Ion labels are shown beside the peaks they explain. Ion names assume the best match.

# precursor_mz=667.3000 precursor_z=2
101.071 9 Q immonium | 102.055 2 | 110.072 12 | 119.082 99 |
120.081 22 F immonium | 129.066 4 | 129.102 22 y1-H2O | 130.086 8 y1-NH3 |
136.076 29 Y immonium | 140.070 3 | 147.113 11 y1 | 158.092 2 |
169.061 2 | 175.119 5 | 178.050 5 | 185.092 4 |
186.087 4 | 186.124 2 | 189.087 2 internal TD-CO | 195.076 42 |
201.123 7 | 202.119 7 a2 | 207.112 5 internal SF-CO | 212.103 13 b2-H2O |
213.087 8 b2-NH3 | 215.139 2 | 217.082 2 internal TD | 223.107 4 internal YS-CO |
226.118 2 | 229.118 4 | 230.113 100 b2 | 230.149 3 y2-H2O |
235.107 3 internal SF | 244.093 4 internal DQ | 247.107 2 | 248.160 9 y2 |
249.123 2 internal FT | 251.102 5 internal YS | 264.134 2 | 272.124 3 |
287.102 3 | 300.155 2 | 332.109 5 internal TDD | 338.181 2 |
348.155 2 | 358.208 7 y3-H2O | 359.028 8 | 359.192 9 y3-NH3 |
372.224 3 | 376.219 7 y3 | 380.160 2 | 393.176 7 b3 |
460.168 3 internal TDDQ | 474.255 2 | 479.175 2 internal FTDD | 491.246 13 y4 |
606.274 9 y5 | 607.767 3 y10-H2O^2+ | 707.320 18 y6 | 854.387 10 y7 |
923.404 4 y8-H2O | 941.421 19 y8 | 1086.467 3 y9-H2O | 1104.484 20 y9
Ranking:
#1 TQYSFTDDQTK (99%)
Mods: none; Formula: C57H84N14O23; Calculated mass: 1332.5834 Da; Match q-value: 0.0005; Precursor neutral mass: 1332.585 Da; Order taken from the database: T1-Q2

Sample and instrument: The digestion used trypsin. The mass spectrometer used was Q Exactive, with HCD as the fragmentation method.